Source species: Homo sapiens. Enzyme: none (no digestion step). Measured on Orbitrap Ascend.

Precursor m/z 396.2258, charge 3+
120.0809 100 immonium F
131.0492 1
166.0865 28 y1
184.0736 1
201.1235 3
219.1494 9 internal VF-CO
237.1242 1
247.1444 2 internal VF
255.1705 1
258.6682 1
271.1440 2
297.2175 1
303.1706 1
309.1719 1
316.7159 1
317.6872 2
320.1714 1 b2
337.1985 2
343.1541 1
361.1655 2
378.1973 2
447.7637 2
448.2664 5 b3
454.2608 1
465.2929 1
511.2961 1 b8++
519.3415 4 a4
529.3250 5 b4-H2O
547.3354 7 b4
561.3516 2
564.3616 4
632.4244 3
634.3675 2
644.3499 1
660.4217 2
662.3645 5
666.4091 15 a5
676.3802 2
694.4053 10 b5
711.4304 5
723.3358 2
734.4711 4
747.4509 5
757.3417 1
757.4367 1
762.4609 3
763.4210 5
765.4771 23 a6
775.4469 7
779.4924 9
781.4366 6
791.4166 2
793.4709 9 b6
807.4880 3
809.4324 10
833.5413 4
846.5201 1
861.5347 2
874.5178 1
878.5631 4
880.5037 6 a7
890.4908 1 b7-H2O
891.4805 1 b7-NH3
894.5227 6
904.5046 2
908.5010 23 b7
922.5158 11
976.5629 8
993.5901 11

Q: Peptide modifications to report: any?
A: No reportable modification.

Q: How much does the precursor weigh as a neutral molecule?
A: 1185.656 Da, i.e. (m/z − 1.00728) × 3.

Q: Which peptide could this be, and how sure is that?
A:
- RYKVFVDLF: almost certain, 99%

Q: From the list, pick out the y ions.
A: y1.

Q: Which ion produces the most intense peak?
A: m/z 120.0809, ion immonium F, the immonium ion of phenylalanine.

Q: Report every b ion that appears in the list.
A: b2, b3, b4, b5, b6, b7 and b8.